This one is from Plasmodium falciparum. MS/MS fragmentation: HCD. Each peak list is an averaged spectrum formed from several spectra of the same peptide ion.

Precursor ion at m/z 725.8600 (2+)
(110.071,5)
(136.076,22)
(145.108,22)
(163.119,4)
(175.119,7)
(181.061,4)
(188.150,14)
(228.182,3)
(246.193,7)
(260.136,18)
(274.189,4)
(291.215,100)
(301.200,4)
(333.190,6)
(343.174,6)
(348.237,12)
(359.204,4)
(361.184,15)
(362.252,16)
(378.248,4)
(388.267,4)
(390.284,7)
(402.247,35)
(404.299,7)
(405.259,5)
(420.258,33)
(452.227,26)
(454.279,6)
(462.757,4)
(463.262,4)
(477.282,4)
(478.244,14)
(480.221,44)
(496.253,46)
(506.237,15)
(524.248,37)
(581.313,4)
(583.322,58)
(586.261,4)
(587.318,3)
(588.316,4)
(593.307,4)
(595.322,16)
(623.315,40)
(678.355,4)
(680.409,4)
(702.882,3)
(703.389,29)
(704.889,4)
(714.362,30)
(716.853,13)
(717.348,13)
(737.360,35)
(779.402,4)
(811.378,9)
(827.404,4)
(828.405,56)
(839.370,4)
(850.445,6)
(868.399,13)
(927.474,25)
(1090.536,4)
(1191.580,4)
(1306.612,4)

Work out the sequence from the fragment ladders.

The neutral mass is 1449.705 Da for the 2+ precursor at m/z 725.8600.

y-ion series, C-terminus onward, starting at 19.018 (water plus a proton):
y1 291.215: +272.197 = K(+144.10)
y2 420.258: +129.043 = E
y3 583.322: +163.064 = Y
y4 714.362: +131.040 = M
y5 828.405: +114.043 = N
y6 927.474: +99.069 = V
y7 1090.536: +163.062 = Y
y8 1191.580: +101.044 = T
Step from the final y ion to the whole peptide (MH+): 259.13 = D with the terminal +144.10

From a start of one proton (1.007), the b ions read from the N-terminal end:
b1 260.136: +259.129 = D with the terminal +144.10
b2 361.184: +101.048 = T
b3 524.248: +163.064 = Y
b4 623.315: +99.067 = V
b5 737.360: +114.045 = N
b6 868.399: +131.039 = M
The last b ion falls 564.30 short of MH+ minus water, which corresponds to an open gap

Sequence matched: [iTRAQ4plex]-DTYVNMYEK[iTRAQ4plex] (theoretical mass 1449.705 Da).

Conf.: near certain, 99%
What each peak is:
291.215,y(1)
420.258,y(2)
583.322,y(3)
714.362,y(4)
828.405,y(5)
927.474,y(6)
1090.536,y(7)
1191.580,y(8)
260.136,b(1)
361.184,b(2)
524.248,b(3)
623.315,b(4)
737.360,b(5)
868.399,b(6)
274.189,y(1)-NH3
402.247,y(2)-H2O
811.378,y(5)-NH3
343.174,b(2)-H2O
506.237,b(3)-H2O
333.190,a(2)
496.253,a(3)
595.322,a(4)
716.853,p-H2O^2
717.348,p-NH3^2
136.076,immonium Y
145.108,cleaved tag